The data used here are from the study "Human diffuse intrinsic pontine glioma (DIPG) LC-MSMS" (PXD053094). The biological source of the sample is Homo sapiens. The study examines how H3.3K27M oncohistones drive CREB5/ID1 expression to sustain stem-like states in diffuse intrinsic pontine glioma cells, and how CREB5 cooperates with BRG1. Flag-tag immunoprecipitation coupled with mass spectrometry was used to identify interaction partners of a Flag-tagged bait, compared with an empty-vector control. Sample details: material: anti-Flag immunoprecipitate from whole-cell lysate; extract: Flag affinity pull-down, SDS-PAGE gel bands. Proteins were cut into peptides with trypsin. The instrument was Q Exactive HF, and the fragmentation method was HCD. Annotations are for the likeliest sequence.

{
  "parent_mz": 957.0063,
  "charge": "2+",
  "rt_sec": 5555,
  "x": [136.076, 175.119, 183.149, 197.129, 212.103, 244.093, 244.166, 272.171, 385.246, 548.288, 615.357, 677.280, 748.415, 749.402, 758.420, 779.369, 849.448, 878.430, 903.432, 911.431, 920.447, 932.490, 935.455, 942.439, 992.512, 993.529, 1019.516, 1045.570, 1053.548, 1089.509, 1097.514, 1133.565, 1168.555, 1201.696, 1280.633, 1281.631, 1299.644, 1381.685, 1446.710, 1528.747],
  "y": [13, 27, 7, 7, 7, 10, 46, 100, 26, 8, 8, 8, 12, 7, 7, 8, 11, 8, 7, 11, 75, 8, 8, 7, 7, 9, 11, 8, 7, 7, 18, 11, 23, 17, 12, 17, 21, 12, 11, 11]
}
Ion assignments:
y2 +PK	244.166
y9	920.447
y10 +V	1019.516
y11 +N	1133.565
y12 +F	1280.633
y13 +T	1381.685
y14 +F	1528.747
b3 +(cam)-TLL	385.246
y9-NH3	903.432
b5-H2O	615.357
immonium Y	136.076
y12 isotope	1281.631
Proposed sequence: (cam)-TLLFTFNVPGSGNTYPK, 30%
Observed mass: 1911.998 Da